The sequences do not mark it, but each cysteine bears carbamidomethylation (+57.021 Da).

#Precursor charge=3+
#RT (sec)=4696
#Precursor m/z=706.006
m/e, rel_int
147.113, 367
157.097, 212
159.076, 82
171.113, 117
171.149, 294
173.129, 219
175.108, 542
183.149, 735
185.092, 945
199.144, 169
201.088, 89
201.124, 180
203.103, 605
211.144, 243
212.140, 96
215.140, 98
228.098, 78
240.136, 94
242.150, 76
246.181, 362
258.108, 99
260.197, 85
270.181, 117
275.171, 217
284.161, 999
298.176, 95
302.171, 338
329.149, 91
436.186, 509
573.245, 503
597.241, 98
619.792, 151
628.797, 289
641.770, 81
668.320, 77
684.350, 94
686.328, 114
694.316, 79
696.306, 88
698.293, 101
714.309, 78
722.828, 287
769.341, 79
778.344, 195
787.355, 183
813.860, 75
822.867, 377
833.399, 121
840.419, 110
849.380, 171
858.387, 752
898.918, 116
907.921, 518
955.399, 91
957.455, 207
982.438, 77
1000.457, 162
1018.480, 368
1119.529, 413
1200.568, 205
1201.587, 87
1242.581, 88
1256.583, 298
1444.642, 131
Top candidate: unidentified

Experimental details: The study's record names Caenorhabditis elegans and Homo sapiens. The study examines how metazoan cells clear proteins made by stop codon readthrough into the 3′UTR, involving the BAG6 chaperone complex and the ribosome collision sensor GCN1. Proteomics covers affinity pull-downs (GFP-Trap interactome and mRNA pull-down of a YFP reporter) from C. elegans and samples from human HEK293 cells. Digestion enzyme: trypsin. Tandem mass spectra were obtained on Q Exactive HF by means of HCD fragmentation.